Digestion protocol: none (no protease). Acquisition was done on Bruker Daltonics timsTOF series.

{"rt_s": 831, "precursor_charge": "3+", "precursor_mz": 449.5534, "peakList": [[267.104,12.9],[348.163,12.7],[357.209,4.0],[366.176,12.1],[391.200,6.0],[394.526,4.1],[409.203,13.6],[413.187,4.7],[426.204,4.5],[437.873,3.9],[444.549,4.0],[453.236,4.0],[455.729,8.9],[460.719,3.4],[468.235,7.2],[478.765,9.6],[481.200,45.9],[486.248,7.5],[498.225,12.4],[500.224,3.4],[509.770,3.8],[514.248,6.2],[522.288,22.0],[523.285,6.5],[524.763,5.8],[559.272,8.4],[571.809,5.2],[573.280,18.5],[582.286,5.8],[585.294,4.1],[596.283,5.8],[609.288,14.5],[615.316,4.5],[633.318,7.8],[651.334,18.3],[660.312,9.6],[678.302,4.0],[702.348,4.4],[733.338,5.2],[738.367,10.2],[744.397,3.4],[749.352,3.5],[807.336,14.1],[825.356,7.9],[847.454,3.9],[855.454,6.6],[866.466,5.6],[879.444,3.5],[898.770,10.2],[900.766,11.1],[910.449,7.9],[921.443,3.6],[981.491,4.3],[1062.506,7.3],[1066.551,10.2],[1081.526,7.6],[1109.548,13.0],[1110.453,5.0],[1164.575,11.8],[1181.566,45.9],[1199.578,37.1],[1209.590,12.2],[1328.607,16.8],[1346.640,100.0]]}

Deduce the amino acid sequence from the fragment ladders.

The precursor at m/z 449.5534 with charge 3+ has a neutral mass of 1345.638 Da.

y fragments, read from the C-terminus, starting with one water and one proton (19.018):
y? 409.203: +390.185 = a gap (residues unknown)
y? 522.288: +113.085 = L/I
y? 651.334: +129.046 = E
y? 738.367: +87.033 = S
y? 866.466: +128.099 = K
y? 981.491: +115.025 = D
y? 1209.590: +228.099 = a gap that fits D + L/I, or E + V, or M + P, or N + N (order open)
Remaining mass between the last y ion and MH+: 137.06 = H

b-ion ladder, read starting at the N-terminus, from a single proton (1.007):
b2 267.104: +266.097 = a gap that fits E + H (order open)
b3 366.176: +99.072 = V
b4 481.200: +115.024 = D
b5 609.288: +128.088 = K
b7 825.356: +216.068 = a gap that fits D + T, or E + S (order open)
b9 1066.551: +241.195 = a gap that fits K + L/I (order open)
b10 1181.566: +115.015 = D
Subtracting water and the last b ion from MH+: 147.07 = F

The complement of y 1209.590 lies 129.04 from b 267.104: E
The complement of y 409.203 lies 128.10 from b 1066.551: K

Calculated mass 1345.651 Da; matched peptide HEVDKSELKDF. The mass differences alone cannot distinguish L from I.

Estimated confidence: near certain, 99%
Explained peaks: 267.104 b(2), 348.163 b(3)-H2O, 357.209 internal-LKD, 366.176 b(3), 391.200 y(3)-H2O, 409.203 y(3), 413.187 b(7)²⁺, 460.719 b(8)-H2O²⁺, 481.200 b(4), 486.248 internal-ELKD, 522.288 y(4), 523.285 y(4) 13C, 524.763 b(9)-H2O²⁺, 582.286 b(10)-H2O²⁺, 596.283 y(10)-H2O²⁺, 609.288 b(5), 633.318 y(5)-H2O, 651.334 y(5), 678.302 b(6)-H2O, 738.367 y(6), 807.336 b(7)-H2O, 825.356 b(7), 866.466 y(7), 921.443 b(8)-NH3, 981.491 y(8), 1062.506 y(9)-H2O, 1066.551 b(9), 1164.575 b(10)-NH3, 1181.566 b(10), 1209.590 y(10), 1346.640 parent